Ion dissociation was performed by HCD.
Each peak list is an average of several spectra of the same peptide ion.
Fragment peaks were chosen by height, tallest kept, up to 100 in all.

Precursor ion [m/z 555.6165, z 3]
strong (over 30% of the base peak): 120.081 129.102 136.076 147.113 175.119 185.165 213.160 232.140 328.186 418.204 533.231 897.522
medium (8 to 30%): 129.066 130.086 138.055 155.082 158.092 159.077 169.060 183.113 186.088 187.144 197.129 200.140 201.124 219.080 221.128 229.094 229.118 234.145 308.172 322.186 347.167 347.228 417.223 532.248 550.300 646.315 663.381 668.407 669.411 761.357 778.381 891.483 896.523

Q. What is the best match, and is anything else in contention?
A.
1) NNGLHIELQIDAN(+0.98)GR	99%

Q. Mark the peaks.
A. 175.12 = y1 | 232.14 = y2 | 347.17 = y3 | 418.20 = y4 | 533.23 = y5 | 646.32 = y6 | 229.09 = b2 | 778.38 = b7 | 158.09 = y1-17 | 761.36 = b7-17 | 308.17 = int. GLH

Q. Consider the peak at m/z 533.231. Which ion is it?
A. The peak at m/z 533.231 comes from y5, that is, the last 5 residues (DANGR), charge 1+.

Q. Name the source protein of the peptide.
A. Malate synthase G (glcB, P37330), residues 233 to 247.

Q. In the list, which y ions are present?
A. y1, y2, y3, y4, y5 and y6.